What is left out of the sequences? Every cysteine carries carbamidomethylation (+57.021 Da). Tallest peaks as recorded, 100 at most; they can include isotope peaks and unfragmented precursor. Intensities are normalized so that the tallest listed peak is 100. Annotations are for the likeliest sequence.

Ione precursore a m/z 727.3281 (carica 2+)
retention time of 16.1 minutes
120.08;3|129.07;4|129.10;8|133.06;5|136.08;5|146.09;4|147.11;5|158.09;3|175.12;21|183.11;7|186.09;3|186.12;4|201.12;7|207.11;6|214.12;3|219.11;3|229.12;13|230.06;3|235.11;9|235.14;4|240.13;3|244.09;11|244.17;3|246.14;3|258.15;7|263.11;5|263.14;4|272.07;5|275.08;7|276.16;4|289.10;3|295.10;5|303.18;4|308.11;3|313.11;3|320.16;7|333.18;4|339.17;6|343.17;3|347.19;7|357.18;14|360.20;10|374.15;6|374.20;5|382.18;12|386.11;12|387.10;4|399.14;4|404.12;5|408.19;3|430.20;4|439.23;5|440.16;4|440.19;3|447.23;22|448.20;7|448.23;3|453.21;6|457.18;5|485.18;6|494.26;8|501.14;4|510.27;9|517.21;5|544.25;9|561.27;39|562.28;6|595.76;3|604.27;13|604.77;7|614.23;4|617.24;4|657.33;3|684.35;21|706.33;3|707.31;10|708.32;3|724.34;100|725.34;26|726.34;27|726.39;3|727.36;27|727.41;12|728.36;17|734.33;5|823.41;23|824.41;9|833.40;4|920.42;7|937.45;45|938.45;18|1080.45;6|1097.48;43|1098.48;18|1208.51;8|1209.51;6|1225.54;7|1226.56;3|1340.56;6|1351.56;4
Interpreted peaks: {"724.34": "y6", "937.45": "y8", "1097.48": "y9", "561.27": "y5", "725.34": "y6 iso1", "823.41": "y7", "447.23": "y4", "175.12": "y1", "938.45": "y8 iso1", "1098.48": "y9 iso1", "357.18": "b3", "229.12": "b2", "604.27": "y10-H2O++", "244.09": "DQ internal", "360.20": "y3", "707.31": "y6-NH3", "824.41": "y7 iso1", "544.25": "y5-NH3", "1208.51": "y10-NH3", "201.12": "a2", "275.08": "CN internal", "604.77": "y10-H2O++ iso1", "1225.54": "y10", "920.42": "y8-NH3", "1340.56": "y11", "562.28": "y5 iso1", "374.15": "CNV internal", "339.17": "b3-H2O", "1080.45": "y9-NH3", "1209.51": "y10-NH3 iso1", "404.12": "DQC internal", "136.08": "immonium Y", "517.21": "b4", "303.18": "y2", "430.20": "y4-NH3", "235.14": "VY-CO internal", "263.14": "VY internal", "186.12": "NV-CO internal", "614.23": "b5-NH3", "706.33": "y6-H2O", "289.10": "QC internal", "158.09": "y1-NH3", "186.09": "GQ internal", "343.17": "y3-NH3", "214.12": "NV internal", "448.23": "y4 iso1"}
Putative IDs:
1. LDQCNVYNSGQR (confident)
Modifications: only the fixed ones | Molecular formula: C58H92N20O22S | Share of listed intensity explained: 62% | Species: Homo sapiens | Order taken from the database: none

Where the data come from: Sample origin: Homo sapiens. Recorded for this sample: clinical group: histologically normal; time: adult; material: monocytes; extract: basic reversed-phase peptide fractionation; method: basic reversed-phase fractionation, LTQ Orbitrap Elite; fraction: 26. Fragmentation method: HCD.